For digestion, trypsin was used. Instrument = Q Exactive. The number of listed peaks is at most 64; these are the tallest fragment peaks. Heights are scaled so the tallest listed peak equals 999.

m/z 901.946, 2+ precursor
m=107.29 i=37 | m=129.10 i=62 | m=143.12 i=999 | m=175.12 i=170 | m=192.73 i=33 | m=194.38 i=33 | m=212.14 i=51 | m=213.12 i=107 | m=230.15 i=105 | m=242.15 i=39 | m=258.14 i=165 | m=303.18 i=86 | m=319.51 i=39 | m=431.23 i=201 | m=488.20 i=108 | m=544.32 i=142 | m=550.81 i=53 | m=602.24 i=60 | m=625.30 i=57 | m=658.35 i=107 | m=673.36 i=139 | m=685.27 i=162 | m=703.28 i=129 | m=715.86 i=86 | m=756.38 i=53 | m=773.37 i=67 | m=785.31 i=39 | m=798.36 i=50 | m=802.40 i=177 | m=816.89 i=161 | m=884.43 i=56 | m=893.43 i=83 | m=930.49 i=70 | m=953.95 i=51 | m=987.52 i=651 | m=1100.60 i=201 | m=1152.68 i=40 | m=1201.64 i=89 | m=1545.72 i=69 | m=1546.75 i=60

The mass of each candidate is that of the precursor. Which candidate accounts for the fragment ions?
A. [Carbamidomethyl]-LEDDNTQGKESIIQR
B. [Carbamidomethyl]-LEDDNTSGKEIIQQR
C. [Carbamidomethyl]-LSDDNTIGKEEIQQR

C, which is [Carbamidomethyl]-LSDDNTIGKEEIQQR. b and y ions that find a matching peak: 3 for A, 5 for B and 19 for C.

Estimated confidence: 0.90
Assigned peaks:
a_1	143.12
y_1	175.12
a_2	230.15
IQ internal	242.15
y_2	303.18
y_3	431.23
b_4	488.20
y_4	544.32
y_9^2	550.81
b_5	602.24
y_11^2	658.35
y_5	673.36
b_6-18	685.27
b_6	703.28
y_12^2	715.86
y_13^2	773.37
b_7-18	798.36
y_6	802.40
y_14^2	816.89
precursor-17^2	893.43
y_7	930.49
y_8	987.52
y_9	1100.60
y_10	1201.64
y_13	1545.72